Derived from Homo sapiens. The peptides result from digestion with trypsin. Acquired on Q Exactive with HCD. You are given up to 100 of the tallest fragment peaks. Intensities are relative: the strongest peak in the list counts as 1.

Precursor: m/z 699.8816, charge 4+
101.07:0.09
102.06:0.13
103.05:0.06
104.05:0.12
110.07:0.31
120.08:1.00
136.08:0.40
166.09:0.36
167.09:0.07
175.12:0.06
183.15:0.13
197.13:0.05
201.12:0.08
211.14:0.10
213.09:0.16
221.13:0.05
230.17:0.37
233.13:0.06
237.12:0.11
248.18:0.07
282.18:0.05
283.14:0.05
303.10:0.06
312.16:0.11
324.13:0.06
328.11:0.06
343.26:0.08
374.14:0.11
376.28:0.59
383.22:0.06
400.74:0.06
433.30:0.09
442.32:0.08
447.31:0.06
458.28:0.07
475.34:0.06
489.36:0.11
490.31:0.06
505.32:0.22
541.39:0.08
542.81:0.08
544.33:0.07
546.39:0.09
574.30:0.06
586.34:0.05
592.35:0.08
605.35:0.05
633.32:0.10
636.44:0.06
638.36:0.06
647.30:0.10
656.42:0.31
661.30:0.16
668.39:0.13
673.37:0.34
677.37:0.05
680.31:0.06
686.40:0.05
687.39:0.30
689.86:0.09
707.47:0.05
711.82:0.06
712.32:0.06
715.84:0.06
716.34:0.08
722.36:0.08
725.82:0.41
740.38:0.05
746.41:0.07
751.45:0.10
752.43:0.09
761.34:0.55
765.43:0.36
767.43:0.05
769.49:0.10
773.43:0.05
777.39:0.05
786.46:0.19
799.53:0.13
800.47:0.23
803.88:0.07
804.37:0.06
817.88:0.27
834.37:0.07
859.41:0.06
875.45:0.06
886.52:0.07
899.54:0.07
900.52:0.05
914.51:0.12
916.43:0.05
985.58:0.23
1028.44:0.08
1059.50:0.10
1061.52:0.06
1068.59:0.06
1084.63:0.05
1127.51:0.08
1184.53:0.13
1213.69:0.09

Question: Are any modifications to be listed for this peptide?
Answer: Yes. Present: a TMT 6/10/11-plex tag on the N-terminus and a TMT 6/10/11-plex tag on K21.

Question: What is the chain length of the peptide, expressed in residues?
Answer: Residues: 21.

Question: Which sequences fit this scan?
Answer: [+229.1629]-LVVDLTDIDPDVAYSSVPYEK[+229.1629]
Posterior probability: 99%

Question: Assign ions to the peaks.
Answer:
376.28: y1 +K[+229.1629]
505.32: y2 +E
668.39: y3 +Y
765.43: y4 +P
383.22: y4++
343.26: b1 +[+229.1629]-L
442.32: b2 +V
541.39: b3 +V
656.42: b4 +D
985.58: b7 +LTD
1213.69: b9 +ID
677.37: y10-H2O++
312.16: int. PDV
328.11: int. DPD
102.06: immonium E
136.08: immonium Y
230.17: intact tag